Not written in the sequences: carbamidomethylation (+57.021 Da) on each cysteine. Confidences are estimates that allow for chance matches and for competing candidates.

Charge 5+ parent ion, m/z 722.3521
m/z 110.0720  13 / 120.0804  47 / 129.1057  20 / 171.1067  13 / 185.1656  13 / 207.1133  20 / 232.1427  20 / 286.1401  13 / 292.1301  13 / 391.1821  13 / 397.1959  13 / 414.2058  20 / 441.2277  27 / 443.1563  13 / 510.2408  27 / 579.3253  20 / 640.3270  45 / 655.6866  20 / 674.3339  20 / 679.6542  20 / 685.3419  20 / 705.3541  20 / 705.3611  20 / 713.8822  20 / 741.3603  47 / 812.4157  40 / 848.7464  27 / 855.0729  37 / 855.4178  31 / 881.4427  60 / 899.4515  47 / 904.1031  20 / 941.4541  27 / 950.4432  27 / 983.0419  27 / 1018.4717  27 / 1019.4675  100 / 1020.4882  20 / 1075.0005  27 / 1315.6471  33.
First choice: VPSASPTTASFGDAVAIHTGPSEGLHTPYFQHDGR
P(correct): 60%
Competing matches: something unlisted (confidence 40%)
Peak identities: 1019.4675: y8; 881.4427: b10-H2O; 120.0804: immonium F; 899.4515: b10; 640.3270: b7; 812.4157: b9; 855.4178: b18++; 510.2408: y8++; 1018.4717: y18++; 1075.0005: y19++; 232.1427: y2; 110.0720: immonium H; 286.1401: internal SPT; 292.1301: internal SFG

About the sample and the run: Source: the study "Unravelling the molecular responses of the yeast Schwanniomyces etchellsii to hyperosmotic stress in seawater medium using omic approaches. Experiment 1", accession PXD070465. Experimental condition: organism: Schwanniomyces etchellsii; strain: CECT 11406; material: yeast cells. The proteins underwent trypsin digestion. Source instrument: TripleTOF 6600+.